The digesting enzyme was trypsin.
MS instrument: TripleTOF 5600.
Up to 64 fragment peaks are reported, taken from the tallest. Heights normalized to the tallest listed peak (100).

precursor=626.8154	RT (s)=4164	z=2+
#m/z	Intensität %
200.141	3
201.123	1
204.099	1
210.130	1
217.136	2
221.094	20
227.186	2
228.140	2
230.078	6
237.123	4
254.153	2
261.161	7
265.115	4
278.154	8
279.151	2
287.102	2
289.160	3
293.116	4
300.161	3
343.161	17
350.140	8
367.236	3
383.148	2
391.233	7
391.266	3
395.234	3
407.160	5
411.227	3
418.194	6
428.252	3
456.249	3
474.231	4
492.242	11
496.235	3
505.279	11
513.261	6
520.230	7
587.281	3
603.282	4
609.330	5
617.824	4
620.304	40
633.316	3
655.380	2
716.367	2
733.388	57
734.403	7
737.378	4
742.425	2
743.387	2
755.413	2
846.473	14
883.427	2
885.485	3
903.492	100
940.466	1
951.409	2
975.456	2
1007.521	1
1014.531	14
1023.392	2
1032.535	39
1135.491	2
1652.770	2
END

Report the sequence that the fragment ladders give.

In neutral form, the 2+ precursor at m/z 626.8154 has a mass of 1251.616 Da.

Beginning at water plus a proton (19.018), read the y ions from the C-terminus:
y2 278.154: +259.136 = a gap, perhaps K + M
y3 391.233: +113.079 = L/I
y4 505.279: +114.046 = N
y5 620.304: +115.025 = D
y6 733.388: +113.084 = L/I
y7 846.473: +113.085 = L/I
y8 903.492: +57.019 = G
y9 1032.535: +129.043 = E
From the last y ion to the intact peptide (MH+): 220.09 = a gap, perhaps G + Y

Here is the b series, read from the N-terminus and starting from a proton (1.007):
b2 221.094: +220.087 = a gap, perhaps G + Y
b3 350.140: +129.046 = E
b4 407.160: +57.020 = G
b5 520.230: +113.070 = L/I
b6 633.316: +113.086 = L/I

Combined: [gap 220.087]EGLLDNL[gap 259.136]. These steps give only the mass of each gap. I and L are not distinguished.

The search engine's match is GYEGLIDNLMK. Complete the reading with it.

220.087 = GY (calculated 220.085)
259.136 = MK (calculated 259.135)
Its calculated mass is 1251.617 Da, and the precursor gives 1251.616.

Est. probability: 0.99
Annotated peaks: [(221.094, "b2"), (230.078, "DN internal"), (278.154, "y2"), (343.161, "IDN internal"), (350.140, "b3"), (391.233, "y3"), (407.160, "b4"), (492.242, "a5"), (505.279, "y4"), (520.230, "b5"), (603.282, "y5-NH3"), (620.304, "y5"), (633.316, "b6"), (716.367, "y6-NH3"), (733.388, "y6"), (846.473, "y7"), (885.485, "y8-H2O"), (903.492, "y8"), (1014.531, "y9-H2O"), (1032.535, "y9")]